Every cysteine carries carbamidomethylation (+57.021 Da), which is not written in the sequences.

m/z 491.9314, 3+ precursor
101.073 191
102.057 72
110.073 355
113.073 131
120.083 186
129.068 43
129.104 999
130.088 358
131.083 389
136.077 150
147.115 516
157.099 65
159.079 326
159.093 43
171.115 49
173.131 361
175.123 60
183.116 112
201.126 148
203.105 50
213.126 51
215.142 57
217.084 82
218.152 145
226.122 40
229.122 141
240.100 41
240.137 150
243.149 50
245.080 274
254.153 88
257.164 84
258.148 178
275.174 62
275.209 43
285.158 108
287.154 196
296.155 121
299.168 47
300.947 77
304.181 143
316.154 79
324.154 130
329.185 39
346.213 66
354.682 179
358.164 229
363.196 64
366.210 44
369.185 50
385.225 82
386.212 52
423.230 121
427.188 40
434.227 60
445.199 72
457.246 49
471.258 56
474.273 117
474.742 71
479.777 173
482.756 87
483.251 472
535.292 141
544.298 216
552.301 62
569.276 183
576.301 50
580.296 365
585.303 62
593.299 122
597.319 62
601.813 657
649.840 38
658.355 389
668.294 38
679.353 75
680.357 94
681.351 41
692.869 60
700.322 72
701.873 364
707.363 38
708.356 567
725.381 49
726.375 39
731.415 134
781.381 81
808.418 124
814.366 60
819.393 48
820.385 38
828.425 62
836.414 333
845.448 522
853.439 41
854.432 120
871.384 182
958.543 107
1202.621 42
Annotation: 147.115 = y1 +K; 218.152 = y2 +A; 346.213 = y3 +Q; 474.273 = y4 +Q; 731.415 = y6 +KE; 366.210 = y6^2; 423.230 = y7^2 +N; 958.543 = y8 +I; 479.777 = y8^2; 544.298 = y9^2 +E; 1202.621 = y10 +D; 601.813 = y10^2; 658.355 = y11^2 +L; 701.873 = y12^2 +S; 159.079 = b2 +AS; 129.104 = y1-H2O; 130.088 = y1-NH3; 201.126 = y2-NH3; 329.185 = y3-NH3; 457.246 = y4-NH3; 585.303 = y5-H2O; 828.425 = y7-NH3; 471.258 = y8-NH3^2; 535.292 = y9-H2O^2; 593.299 = y10-NH3^2; 649.840 = y11-NH3^2; 692.869 = y12-H2O^2; 254.153 = b3-H2O; 369.185 = b4-H2O; 854.432 = b8-NH3; 131.083 = a2; 316.154 = internal-SLD; 358.164 = internal-LDE; 386.212 = internal-KEQ; 445.199 = internal-SLDE; 101.073 = imm(Q); 102.057 = imm(E)
Putative peptide: ASLDEINKEQQAK, confident
Mass error: +17.1 ppm; Backbone bonds with an ion: 11 of 12; Source protein: 3D domain-containing protein (RAK27_02780, A0AAW9JVB1); Protein's organism: Carnobacterium maltaromaticum; Observed mass: 1472.772 Da; Specificity: one end was not made by the enzyme; Order not shown by the fragments: K8-E9

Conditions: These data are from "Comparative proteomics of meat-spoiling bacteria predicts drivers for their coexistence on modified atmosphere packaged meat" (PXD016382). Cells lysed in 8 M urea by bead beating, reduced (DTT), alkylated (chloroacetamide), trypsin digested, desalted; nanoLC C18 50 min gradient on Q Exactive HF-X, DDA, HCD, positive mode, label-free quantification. Sample details: material: bacterial cells; medium: meat simulation medium; time: exponential growth phase. The peptides come from proteins digested with trypsin. The fragmentation method was HCD, and the measurements were made on Q Exactive HF-X.